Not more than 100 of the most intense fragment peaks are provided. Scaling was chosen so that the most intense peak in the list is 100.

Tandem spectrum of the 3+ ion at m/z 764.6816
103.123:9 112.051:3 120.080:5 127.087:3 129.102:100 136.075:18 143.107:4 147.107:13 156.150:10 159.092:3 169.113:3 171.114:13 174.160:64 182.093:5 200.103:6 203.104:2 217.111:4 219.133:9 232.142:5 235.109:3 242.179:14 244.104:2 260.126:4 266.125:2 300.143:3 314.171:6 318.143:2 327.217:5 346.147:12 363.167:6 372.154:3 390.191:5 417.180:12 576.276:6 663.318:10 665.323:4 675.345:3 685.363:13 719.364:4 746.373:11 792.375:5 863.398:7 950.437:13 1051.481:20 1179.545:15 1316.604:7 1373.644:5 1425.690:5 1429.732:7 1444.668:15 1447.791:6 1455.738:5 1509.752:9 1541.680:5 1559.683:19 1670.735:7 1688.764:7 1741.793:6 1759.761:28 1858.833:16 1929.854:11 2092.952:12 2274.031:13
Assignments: 232.142 [y2], 663.318 [y6], 792.375 [y7], 863.398 [y8], 950.437 [y9], 1051.481 [y10], 1179.545 [y11], 1316.604 [y12], 1373.644 [y13], 1444.668 [y14], 1559.683 [y15], 1759.761 [y17], 1858.833 [y18], 1929.854 [y19], 2092.952 [y20], 200.103 [b2], 363.167 [b3], 1541.680 [y15-H2O], 1670.735 [y16-H2O], 182.093 [b2-H2O], 417.180 [b4-NH3], 260.126 [TSA internal], 266.125 [AGH internal], 136.075 [immonium Y], 159.092 [immonium W]
Suggested sequence: QAYAVAEN(deam)AGHQTSAESWGTGR (fairly confident, 95%)
Mods: deamidation on N8; Mass error: +1.2 ppm; Explained intensity: 39%; Cleavages seen: 15 of 21; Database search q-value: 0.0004; Neutral mass: 2291.023 Da

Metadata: Protein digestion was performed with trypsin.